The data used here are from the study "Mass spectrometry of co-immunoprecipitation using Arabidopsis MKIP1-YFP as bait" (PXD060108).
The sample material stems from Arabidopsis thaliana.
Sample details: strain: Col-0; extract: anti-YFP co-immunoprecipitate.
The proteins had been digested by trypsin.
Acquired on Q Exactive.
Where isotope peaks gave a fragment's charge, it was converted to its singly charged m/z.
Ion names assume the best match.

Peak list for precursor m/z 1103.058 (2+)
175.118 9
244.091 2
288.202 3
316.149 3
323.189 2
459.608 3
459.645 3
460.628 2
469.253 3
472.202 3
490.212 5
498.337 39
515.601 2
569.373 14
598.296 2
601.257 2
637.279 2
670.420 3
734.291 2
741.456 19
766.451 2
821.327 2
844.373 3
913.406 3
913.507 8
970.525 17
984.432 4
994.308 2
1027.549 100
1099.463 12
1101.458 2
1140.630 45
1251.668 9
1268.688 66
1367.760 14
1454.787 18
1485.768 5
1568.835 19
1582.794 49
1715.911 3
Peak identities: 175.118 y1 +R; 288.202 y2 +L; 498.337 y4 +PL; 569.373 y5 +A; 670.420 y6 +T; 741.456 y7 +A; 913.507 y9 +GD; 970.525 y10 +G; 1027.549 y11 +G; 1140.630 y12 +L; 1268.688 y13 +Q; 1367.760 y14 +V; 1454.787 y15 +S; 1568.835 y16 +N; 1715.911 y17 +F; 490.212 b5; 637.279 b6 +F; 1251.668 y13-NH3; 244.091 b3-H2O; 472.202 b5-H2O; 734.291 b7-NH3; 821.327 b8-NH3; 316.149 SLD internal
Candidate sequences:
- SSSLDFNSVQLGGGDATAPLLR, 99%
Chemical formula: C94H153N27O34
Theoretical neutral mass: 2204.1073 Da
Matched intensity: 80%
Cleavages seen: 15 of 21
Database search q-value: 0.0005
Observed mass: 2204.101 Da